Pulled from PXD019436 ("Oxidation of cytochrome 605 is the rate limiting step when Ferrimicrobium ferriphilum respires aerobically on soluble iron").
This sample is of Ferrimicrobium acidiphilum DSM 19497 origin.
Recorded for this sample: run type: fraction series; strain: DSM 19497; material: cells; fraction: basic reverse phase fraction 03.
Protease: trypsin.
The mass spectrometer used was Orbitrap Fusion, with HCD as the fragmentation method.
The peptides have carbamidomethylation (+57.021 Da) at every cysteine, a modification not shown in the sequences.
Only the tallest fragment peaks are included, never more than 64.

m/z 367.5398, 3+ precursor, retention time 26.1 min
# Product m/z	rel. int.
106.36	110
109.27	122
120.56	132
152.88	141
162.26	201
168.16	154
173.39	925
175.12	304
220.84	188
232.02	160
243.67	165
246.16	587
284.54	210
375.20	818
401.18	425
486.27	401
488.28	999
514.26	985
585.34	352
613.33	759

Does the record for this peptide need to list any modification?
No.

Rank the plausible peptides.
{"DRELVLEAR": "almost certain, 99%"}

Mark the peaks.
488.28: y4
514.26: b4
375.20: y3
613.33: b5
246.16: y2
401.18: b3
486.27: a4
585.34: a5
175.12: y1

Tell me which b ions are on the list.
b3, b4 and b5.